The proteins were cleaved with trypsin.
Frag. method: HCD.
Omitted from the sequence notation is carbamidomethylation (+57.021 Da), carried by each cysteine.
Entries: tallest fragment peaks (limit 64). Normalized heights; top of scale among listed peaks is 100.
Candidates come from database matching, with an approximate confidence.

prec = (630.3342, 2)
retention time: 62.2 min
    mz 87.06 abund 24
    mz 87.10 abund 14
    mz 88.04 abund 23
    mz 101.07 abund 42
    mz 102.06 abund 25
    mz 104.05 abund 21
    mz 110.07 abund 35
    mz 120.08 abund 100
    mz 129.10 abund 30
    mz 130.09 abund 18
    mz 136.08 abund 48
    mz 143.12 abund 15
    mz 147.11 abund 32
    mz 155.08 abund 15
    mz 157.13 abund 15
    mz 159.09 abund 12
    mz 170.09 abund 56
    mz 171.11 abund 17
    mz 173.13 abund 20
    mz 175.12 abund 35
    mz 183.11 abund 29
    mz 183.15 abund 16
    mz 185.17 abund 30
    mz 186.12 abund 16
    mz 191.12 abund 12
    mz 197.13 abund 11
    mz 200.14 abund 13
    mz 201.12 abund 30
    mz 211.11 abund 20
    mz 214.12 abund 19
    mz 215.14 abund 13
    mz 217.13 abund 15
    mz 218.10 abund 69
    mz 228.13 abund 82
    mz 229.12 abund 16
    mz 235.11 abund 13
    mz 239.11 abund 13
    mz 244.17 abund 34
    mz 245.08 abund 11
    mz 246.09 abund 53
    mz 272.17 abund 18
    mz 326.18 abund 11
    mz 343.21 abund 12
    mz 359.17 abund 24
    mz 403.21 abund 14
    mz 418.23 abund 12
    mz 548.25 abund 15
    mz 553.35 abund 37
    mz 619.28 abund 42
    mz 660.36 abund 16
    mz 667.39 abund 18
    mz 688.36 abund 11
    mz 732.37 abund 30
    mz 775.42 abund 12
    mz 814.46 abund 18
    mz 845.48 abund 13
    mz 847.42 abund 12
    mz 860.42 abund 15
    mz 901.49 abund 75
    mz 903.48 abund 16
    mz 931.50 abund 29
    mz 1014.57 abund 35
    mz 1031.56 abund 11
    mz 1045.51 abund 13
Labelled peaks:
mz,ion
175.12,y1 +R
272.17,y2 +P
343.21,y3 +A
553.35,y5 +PI
667.39,y6 +N
814.46,y7 +F
901.49,y8 +S
1014.57,y9 +I
246.09,b2 +NM
359.17,b3 +I
87.06,a1
218.10,a2
104.05,Imm-M
120.08,Imm-F
Proposed sequence: NMISFNPIAPR (confidence 0.99)
Share of listed intensity explained: 33% | Bond coverage: 8 of 10 | Neutral mass: 1258.654 Da | Cleavage: one end was not made by the enzyme | Residues the ladder does not order: N1-M2, P7-I8